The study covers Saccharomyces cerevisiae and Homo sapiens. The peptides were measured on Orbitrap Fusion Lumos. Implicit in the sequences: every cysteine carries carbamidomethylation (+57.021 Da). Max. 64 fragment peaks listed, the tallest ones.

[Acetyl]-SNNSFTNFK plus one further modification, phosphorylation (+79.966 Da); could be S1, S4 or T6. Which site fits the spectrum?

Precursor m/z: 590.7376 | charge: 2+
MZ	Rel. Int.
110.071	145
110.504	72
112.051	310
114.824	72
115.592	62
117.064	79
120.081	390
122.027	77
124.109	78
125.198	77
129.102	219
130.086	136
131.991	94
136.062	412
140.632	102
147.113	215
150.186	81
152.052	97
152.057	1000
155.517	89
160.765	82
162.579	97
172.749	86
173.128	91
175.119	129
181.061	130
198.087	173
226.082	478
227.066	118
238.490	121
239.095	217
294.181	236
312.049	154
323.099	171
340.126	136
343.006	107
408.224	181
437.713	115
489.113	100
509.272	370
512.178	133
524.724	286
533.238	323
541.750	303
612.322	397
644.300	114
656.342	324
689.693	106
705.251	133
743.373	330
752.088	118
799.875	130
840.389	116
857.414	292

Localization to S1 is in line with y6 at 743.373 and y7 at 857.414; localization to S4 is not. It is S1, and not T6, that fits y4 at 509.272, y5 at 656.342 and y6 at 743.373. The site of modification is S1; the peptide is [Acetyl]-S[Phospho]NNSFTNFK.

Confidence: 99%
Fragment annotation: {"imm F": 120.081, "y1-H2O": 129.102, "y1-NH3": 130.086, "y1": 147.113, "b2-H3PO4": 226.082, "y2": 294.181, "b3-H3PO4": 340.126, "y3": 408.224, "y4": 509.272, "parent-H3PO4^2": 541.750, "y5": 656.342, "y6": 743.373, "y7-NH3": 840.389, "y7": 857.414}